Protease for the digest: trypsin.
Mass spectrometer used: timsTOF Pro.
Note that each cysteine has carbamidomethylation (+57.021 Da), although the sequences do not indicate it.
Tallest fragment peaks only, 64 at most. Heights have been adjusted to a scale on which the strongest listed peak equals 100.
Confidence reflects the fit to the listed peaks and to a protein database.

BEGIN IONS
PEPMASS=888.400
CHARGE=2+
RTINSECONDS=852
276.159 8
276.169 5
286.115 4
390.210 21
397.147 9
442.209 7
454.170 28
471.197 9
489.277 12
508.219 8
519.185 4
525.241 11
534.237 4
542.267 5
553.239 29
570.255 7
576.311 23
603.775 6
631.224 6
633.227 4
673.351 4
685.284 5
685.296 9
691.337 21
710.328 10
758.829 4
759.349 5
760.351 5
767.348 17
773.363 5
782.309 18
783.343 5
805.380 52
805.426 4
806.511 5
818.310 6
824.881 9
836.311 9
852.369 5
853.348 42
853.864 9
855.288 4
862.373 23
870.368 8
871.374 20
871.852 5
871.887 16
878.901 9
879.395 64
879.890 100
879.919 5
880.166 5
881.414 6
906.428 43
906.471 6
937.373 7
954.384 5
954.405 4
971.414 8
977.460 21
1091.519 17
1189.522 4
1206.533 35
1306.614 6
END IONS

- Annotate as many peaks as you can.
  276.169	y2
286.115	int(NNG)
390.210	y3
397.147	b4-NH3
454.170	b5-NH3
471.197	b5
489.277	y4
542.267	a6
553.239	b6-NH3
570.255	b6
576.311	y5
603.775	y11++
685.284	b7
691.337	y6
710.328	y14++
758.829	y15-NH3++
767.348	y15++
782.309	b8-NH3
805.380	y7
852.369	b9-H2O
853.348	b9-NH3
870.368	b9
879.395	precursor-H2O++
879.890	precursor-NH3++
906.428	y8
954.384	b10-NH3
971.414	b10
977.460	y9
1091.519	y10
1189.522	y11-NH3
1206.533	y11

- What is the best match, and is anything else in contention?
  QNNGGVDNATNDSVNTR
Assignment confidence: 0.99

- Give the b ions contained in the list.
  b5, b6, b7, b9 and b10.

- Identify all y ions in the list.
  y2, y3, y4, y5, y6, y7, y8, y9, y10, y11, y14 and y15.